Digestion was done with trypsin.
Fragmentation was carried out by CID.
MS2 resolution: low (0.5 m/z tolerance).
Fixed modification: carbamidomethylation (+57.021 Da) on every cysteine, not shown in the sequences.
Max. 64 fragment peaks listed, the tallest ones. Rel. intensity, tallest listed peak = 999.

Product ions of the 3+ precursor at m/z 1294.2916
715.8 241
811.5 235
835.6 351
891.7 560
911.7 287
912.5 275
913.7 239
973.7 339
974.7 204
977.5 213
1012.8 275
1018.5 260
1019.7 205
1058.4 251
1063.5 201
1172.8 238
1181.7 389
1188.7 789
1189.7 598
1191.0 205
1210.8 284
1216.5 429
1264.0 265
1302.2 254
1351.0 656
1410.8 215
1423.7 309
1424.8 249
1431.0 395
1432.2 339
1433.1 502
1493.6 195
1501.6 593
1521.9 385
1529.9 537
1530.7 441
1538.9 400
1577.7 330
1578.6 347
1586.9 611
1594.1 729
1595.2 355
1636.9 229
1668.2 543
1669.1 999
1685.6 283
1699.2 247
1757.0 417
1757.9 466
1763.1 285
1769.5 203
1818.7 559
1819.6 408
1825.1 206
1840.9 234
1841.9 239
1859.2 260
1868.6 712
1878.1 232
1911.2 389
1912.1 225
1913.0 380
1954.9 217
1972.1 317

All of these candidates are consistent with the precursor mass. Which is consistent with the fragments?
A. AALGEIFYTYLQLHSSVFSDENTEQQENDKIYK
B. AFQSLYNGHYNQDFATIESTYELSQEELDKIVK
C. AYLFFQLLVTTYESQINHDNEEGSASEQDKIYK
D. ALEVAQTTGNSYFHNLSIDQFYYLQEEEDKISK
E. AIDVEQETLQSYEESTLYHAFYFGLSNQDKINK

AFQSLYNGHYNQDFATIESTYELSQEELDKIVK, choice B. The counts of b and y ions that match are 1 for A, 19 for B, 2 for C, 5 for D and 2 for E.

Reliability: 99%
Fragment assignments:
- 1188.7: y10
- 1594.1: y13
- 1351.0: y23^2
- 1189.7: y10 iso1
- 891.7: y15^2
- 1818.7: b31^2
- 1668.2: y28^2
- 1757.9: b15 iso1
- 1757.0: b15
- 1538.9: b13
- 1431.0: y12
- 1911.2: y16
- 1181.7: b10
- 1595.2: y13 iso1
- 973.7: y8
- 1423.7: b12
- 1012.8: y17^2
- 1018.5: b9
- 1859.2: b32-H2O^2
- 1424.8: b12 iso1
- 715.8: y6
- 1912.1: y16 iso1
- 1019.7: b9 iso1
- 974.7: y8 iso1
- 1063.5: y18^2